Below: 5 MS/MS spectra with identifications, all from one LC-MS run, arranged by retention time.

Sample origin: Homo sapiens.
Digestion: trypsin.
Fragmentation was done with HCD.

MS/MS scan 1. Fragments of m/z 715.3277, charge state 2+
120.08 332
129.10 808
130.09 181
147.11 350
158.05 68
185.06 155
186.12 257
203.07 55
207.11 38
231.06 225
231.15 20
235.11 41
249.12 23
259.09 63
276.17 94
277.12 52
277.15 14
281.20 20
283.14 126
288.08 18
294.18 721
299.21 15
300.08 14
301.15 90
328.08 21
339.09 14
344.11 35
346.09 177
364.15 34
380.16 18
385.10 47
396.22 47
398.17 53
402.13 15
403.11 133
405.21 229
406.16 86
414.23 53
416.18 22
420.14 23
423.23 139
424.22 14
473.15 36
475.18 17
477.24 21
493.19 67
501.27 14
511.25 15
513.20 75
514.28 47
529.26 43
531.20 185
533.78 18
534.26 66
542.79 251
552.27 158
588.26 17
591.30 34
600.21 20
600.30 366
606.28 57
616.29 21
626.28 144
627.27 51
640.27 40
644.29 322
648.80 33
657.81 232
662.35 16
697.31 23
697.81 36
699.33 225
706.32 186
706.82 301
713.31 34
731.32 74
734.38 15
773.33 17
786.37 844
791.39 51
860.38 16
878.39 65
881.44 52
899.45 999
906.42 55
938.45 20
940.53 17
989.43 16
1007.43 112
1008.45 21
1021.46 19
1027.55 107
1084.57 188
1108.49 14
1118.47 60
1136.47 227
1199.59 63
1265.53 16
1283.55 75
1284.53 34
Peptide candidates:
1. N[Deamidated]DDGKLSFEEFK, 0.99
Modified residues: deamidation on N1
Formula: C63H92N14O24
Matched intensity: 88%
Backbone bonds with an ion: 11 of 11
Order not shown by the fragments: none
Peak annotations:
m/z 120.08: immonium F
m/z 129.10: y1-H2O
m/z 130.09: y1-NH3
m/z 147.11: y1
m/z 186.12: internal GK
m/z 203.07: a2
m/z 207.11: internal SF-CO
m/z 231.06: b2
m/z 235.11: internal SF
m/z 249.12: internal FE-CO
m/z 259.09: internal EE
m/z 276.17: y2-H2O
m/z 277.12: internal FE
m/z 277.15: y2-NH3
m/z 288.08: internal DDG
m/z 294.18: y2
m/z 299.21: internal GKL
m/z 301.15: internal DGK
m/z 328.08: b3-H2O
m/z 346.09: b3
m/z 364.15: internal SFE
m/z 385.10: b4-H2O
m/z 403.11: b4
m/z 405.21: y3-H2O
m/z 406.16: internal FEE
m/z 414.23: internal DGKL
m/z 416.18: internal DDGK
m/z 423.23: y3
m/z 477.24: internal LSFE
m/z 493.19: internal SFEE
m/z 513.20: b5-H2O
m/z 514.28: y8++
m/z 531.20: b5
m/z 533.78: y9-H2O++
m/z 534.26: y4-H2O
m/z 542.79: y9++
m/z 552.27: y4
m/z 591.30: y10-H2O++
m/z 600.30: y10++
m/z 616.29: a6
m/z 626.28: b6-H2O
m/z 644.29: b6
m/z 648.80: y11-H2O++
m/z 657.81: y11++
m/z 699.33: y5
m/z 706.32: precursor-H2O++
m/z 706.82: precursor-NH3++
m/z 713.31: b7-H2O
m/z 731.32: b7
m/z 786.37: y6
m/z 860.38: b8-H2O
m/z 878.39: b8
m/z 881.44: y7-H2O
m/z 899.45: y7
m/z 989.43: b9-H2O
m/z 1007.43: b9
m/z 1027.55: y8
m/z 1084.57: y9
m/z 1118.47: b10-H2O
m/z 1136.47: b10
m/z 1199.59: y10
m/z 1265.53: b11-H2O

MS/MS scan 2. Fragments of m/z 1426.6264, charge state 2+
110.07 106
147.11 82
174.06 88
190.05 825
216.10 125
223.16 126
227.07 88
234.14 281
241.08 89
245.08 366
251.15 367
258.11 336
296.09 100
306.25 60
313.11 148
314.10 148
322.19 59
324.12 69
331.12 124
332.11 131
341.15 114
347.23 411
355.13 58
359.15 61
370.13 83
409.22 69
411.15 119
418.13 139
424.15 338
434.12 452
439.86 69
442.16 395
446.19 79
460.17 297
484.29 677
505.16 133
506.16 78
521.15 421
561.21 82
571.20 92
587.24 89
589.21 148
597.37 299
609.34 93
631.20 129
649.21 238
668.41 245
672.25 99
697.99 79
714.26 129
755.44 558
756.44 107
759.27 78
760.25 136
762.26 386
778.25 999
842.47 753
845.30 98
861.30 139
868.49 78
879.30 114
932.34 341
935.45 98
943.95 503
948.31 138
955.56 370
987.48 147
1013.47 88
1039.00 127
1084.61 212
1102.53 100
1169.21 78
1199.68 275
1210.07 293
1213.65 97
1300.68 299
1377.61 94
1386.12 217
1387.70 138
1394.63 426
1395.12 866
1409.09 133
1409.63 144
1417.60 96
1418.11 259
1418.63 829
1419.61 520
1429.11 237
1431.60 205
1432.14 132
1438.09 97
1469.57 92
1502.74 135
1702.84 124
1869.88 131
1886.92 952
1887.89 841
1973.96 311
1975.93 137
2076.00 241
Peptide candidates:
1. [Acetyl]-M[Oxidation]EDSQETSPSSNNSSEELSSALHLSK, 0.99
Modified residues: acetylation on the N-terminus and oxidation on M1
Formula: C113H182N32O52S
Matched intensity: 62%
Backbone bonds with an ion: 21 of 25
Order not shown by the fragments: E2-D3, P9-S10, S11-N13
Peak annotations:
m/z 110.07: immonium H
m/z 147.11: y1
m/z 190.05: b1
m/z 216.10: internal SQ
m/z 223.16: internal LH-CO
m/z 227.07: internal ED-H2O
m/z 234.14: y2
m/z 245.08: internal ED
m/z 251.15: internal LH
m/z 258.11: internal QE
m/z 313.11: internal DSQ-H2O
m/z 314.10: internal EDS-H2O
m/z 322.19: internal ALH
m/z 331.12: internal DSQ
m/z 332.11: internal EDS
m/z 341.15: internal QET-H2O
m/z 347.23: y3
m/z 359.15: internal QET
m/z 370.13: b3-CH4SO
m/z 434.12: b3
m/z 446.19: internal SQET
m/z 460.17: internal EDSQ
m/z 484.29: y4
m/z 521.15: b4
m/z 587.24: internal PSSNNS
m/z 597.37: y5
m/z 631.20: b5-H2O
m/z 649.21: b5
m/z 668.41: y6
m/z 714.26: b6-CH4SO
m/z 755.44: y7
m/z 760.25: b6-H2O
m/z 778.25: b6
m/z 842.47: y8
m/z 861.30: b7-H2O
m/z 879.30: b7
m/z 935.45: y18-NH3++
m/z 943.95: y18++
m/z 948.31: b8-H2O
m/z 955.56: y9
m/z 987.48: y19++
m/z 1084.61: y10
m/z 1102.53: y21++
m/z 1210.07: y23++
m/z 1213.65: y11
m/z 1300.68: y12
m/z 1387.70: y13
m/z 1394.63: precursor-CH4SO++
m/z 1417.60: precursor-H2O++
m/z 1418.11: precursor-NH3++
m/z 1702.84: y16
m/z 1869.88: y18-NH3
m/z 1886.92: y18
m/z 1973.96: y19

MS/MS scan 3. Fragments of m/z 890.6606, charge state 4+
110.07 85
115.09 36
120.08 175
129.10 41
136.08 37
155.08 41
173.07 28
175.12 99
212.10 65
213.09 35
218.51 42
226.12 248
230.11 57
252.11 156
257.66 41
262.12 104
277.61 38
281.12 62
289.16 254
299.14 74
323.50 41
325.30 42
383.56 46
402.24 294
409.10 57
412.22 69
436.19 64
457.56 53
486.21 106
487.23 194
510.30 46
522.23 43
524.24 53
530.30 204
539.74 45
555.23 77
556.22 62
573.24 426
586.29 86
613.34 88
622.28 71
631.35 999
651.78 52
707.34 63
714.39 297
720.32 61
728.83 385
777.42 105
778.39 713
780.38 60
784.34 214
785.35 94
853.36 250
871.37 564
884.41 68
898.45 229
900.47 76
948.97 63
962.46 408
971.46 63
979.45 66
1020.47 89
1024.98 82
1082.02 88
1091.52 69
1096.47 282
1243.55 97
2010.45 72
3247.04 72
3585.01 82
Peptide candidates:
1. HNSFSPNSPQFNVSGPGLLEEDNQWM[Oxidation]TQINR, 0.90
Modified residues: oxidation on M26
Formula: C153H227N45O52S
Matched intensity: 74%
Backbone bonds with an ion: 14 of 30
Order not shown by the fragments: H1-N2, S3-F4, P6-N7, P9-Q10, N12-V13, S14-W25
Peak annotations:
m/z 110.07: immonium H
m/z 120.08: immonium F
m/z 155.08: internal GP
m/z 175.12: y1
m/z 212.10: internal PN
m/z 226.12: internal PQ
m/z 230.11: internal TQ
m/z 252.11: b2
m/z 262.12: internal FN
m/z 281.12: internal SPN-H2O
m/z 289.16: y2
m/z 299.14: internal SPN
m/z 402.24: y3
m/z 436.19: b8++
m/z 486.21: b4
m/z 487.23: internal PQFN
m/z 530.30: y4
m/z 539.74: b10-H2O++
m/z 555.23: b5-H2O
m/z 556.22: b5-NH3
m/z 573.24: b5
m/z 586.29: internal PQFNV
m/z 613.34: y5-H2O
m/z 622.28: b11++
m/z 631.35: y5
m/z 714.39: y6-CH4SO
m/z 720.32: b13-NH3++
m/z 728.83: b13++
m/z 778.39: y6
m/z 784.34: b7
m/z 853.36: b8-H2O
m/z 871.37: b8
m/z 900.47: y7-CH4SO
m/z 971.46: y16-H2O++
m/z 1096.47: b10
m/z 1243.55: b11

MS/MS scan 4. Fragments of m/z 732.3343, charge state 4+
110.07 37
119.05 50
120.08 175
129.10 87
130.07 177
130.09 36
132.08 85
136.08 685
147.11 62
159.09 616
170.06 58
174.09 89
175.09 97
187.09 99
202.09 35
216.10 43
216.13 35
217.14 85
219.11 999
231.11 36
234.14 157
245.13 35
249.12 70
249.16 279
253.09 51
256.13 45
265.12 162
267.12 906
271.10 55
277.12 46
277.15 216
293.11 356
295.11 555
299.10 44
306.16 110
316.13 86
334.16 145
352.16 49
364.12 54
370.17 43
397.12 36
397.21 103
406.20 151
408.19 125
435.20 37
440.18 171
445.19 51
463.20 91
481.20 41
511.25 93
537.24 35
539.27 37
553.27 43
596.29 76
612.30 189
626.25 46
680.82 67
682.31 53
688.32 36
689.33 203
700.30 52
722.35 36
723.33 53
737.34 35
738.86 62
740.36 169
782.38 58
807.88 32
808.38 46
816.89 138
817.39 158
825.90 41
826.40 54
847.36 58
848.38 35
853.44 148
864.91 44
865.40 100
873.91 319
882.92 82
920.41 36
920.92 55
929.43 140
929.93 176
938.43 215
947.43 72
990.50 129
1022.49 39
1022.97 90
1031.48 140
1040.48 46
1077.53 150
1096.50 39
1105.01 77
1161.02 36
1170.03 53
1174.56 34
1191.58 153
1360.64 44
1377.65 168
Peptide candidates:
1. YMIYEFWENSSVWNSHLQTNYSK, 0.99
Modified residues: none
Formula: C135H184N32O40S
Matched intensity: 74%
Backbone bonds with an ion: 20 of 22
Order not shown by the fragments: Y1-M2, Y4-E5
Peak annotations:
m/z 110.07: immonium H
m/z 120.08: immonium F
m/z 129.10: y1-H2O
m/z 130.09: y1-NH3
m/z 136.08: immonium Y
m/z 147.11: y1
m/z 159.09: immonium W
m/z 216.13: y2-H2O
m/z 217.14: internal MI-CO
m/z 234.14: y2
m/z 245.13: internal MI
m/z 249.12: internal EF-CO
m/z 249.16: internal IY-CO
m/z 256.13: y4++
m/z 265.12: internal YE-CO
m/z 267.12: a2
m/z 277.12: internal EF
m/z 277.15: internal IY
m/z 293.11: internal YE
m/z 295.11: b2
m/z 306.16: internal FW-CO
m/z 316.13: internal WE
m/z 334.16: internal FW
m/z 397.21: y3
m/z 406.20: internal IYE
m/z 408.19: b3
m/z 440.18: internal YEF
m/z 445.19: internal EFW-H2O
m/z 463.20: internal EFW
m/z 511.25: y4
m/z 537.24: internal MIYE
m/z 539.27: y9++
m/z 553.27: internal IYEF
m/z 596.29: y10++
m/z 612.30: y5
m/z 680.82: y11-NH3++
m/z 689.33: y11++
m/z 700.30: b5
m/z 722.35: y6-H2O
m/z 723.33: y6-NH3
m/z 738.86: y12++
m/z 740.36: y6
m/z 782.38: y13++
m/z 816.89: y14-H2O++
m/z 817.39: y14-H2O++ isotope
m/z 825.90: y14++
m/z 826.40: y14++ isotope
m/z 847.36: b6
m/z 853.44: y7
m/z 873.91: y15-H2O++
m/z 882.92: y15++
m/z 938.43: y16-H2O++
m/z 947.43: y16++
m/z 990.50: y8
m/z 1031.48: y17-H2O++
m/z 1040.48: y17++
m/z 1077.53: y9
m/z 1105.01: y18-H2O++
m/z 1170.03: y19-NH3++
m/z 1174.56: y10-NH3
m/z 1191.58: y10
m/z 1360.64: y11-NH3
m/z 1377.65: y11

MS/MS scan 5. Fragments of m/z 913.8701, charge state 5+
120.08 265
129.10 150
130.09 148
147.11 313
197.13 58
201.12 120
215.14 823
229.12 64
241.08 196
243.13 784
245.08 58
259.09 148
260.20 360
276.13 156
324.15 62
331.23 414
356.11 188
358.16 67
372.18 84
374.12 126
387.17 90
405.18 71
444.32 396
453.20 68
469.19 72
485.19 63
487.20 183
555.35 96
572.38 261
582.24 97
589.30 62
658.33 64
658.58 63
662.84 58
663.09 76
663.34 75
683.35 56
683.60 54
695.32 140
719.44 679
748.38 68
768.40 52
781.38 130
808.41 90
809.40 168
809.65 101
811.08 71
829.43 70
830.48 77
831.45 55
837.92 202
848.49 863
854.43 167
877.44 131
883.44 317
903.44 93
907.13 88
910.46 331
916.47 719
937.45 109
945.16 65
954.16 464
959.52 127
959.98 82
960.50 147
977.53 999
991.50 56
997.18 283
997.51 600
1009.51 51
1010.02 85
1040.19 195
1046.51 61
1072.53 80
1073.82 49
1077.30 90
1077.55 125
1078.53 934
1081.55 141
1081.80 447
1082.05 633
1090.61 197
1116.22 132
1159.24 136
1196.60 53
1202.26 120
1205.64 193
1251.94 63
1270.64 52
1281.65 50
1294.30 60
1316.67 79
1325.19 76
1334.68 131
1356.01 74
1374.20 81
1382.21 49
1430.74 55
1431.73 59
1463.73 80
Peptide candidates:
1. LEPPEEEIIEGNTKSHIMLVQRQMSVIEEDLEEFQLALK, 0.90
Modified residues: none
Formula: C200H326N50O67S2
Matched intensity: 58%
Backbone bonds with an ion: 17 of 38
Order not shown by the fragments: L1-E2, P3-E6, E7-I8, I9-I17, M18-V26
Peak annotations:
m/z 120.08: immonium F
m/z 129.10: y1-H2O
m/z 130.09: y1-NH3
m/z 147.11: y1
m/z 201.12: internal DL-CO
m/z 215.14: a2
m/z 229.12: internal DL
m/z 243.13: b2
m/z 245.08: internal ED
m/z 260.20: y2
m/z 276.13: internal FQ
m/z 324.15: internal EPP
m/z 331.23: y3
m/z 356.11: internal EED-H2O
m/z 358.16: internal EDL
m/z 372.18: internal EEI
m/z 374.12: internal EED
m/z 387.17: internal EFQ-H2O
m/z 405.18: internal EFQ
m/z 444.32: y4
m/z 453.20: internal EPPE
m/z 485.19: internal PEEE
m/z 487.20: internal IEED
m/z 555.35: y5-NH3
m/z 572.38: y5
m/z 582.24: internal PPEEE
m/z 695.32: b6
m/z 719.44: y6
m/z 830.48: y7-H2O
m/z 848.49: y7
m/z 910.46: precursor-NH3^5
m/z 937.45: b8
m/z 959.52: y8-H2O
m/z 960.50: y8-NH3
m/z 977.53: y8
m/z 997.18: b26+++
m/z 997.51: b26+++ isotope
m/z 1072.53: b19-NH3++
m/z 1090.61: y9
m/z 1159.24: b30+++
m/z 1205.64: y10
m/z 1316.67: y11-H2O
m/z 1325.19: y22++
m/z 1334.68: y11
m/z 1463.73: y12